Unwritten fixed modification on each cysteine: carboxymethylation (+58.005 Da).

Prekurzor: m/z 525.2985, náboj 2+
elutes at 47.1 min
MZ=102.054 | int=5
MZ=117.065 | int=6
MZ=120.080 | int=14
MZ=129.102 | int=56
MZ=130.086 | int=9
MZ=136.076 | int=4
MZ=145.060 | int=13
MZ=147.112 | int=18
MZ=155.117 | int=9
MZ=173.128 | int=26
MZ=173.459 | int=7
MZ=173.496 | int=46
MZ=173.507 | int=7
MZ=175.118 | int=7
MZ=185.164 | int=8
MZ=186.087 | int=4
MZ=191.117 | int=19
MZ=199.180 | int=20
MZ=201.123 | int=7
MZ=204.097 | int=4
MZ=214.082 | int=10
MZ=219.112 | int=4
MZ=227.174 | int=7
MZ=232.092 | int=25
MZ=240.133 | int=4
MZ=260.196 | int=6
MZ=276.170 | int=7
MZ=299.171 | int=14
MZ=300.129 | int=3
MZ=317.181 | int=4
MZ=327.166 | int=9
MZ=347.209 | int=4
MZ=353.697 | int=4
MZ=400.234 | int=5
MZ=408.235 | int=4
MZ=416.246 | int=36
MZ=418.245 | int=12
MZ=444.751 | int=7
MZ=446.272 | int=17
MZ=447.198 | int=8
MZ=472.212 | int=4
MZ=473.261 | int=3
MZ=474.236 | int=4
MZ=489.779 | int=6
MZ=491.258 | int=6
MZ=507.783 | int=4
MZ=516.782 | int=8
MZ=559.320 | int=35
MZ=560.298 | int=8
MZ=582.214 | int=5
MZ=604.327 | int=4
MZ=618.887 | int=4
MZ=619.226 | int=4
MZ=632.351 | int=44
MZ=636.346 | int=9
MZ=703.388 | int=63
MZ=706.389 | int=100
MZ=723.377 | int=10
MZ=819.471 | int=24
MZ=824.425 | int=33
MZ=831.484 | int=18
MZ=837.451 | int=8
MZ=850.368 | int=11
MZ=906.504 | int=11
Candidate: AFKAWSLAR
Posterior probability: 0.99
Precursor error: +0.6 ppm; Matched intensity: 29%; Backbone bonds with an ion: 6 of 8; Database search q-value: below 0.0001; Measured neutral mass: 1048.582 Da; Residues the ladder does not order: S6-A8
Peak identities:
ion	m/z
immonium F	120.080
y1	175.118
a2	191.117
b2	219.112
b3	347.209
b4-H2O	400.234
y7++	416.246
b4	418.245
y4	446.272
y8++	489.779
parent-NH3++	516.782
b5	604.327
y5	632.351
y6	703.388
y7	831.484

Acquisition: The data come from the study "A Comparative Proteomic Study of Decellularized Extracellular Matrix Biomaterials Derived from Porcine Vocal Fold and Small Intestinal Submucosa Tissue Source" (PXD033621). The sample originates from Sus scrofa. Protease used: trypsin. Instrument of acquisition: Orbitrap Fusion.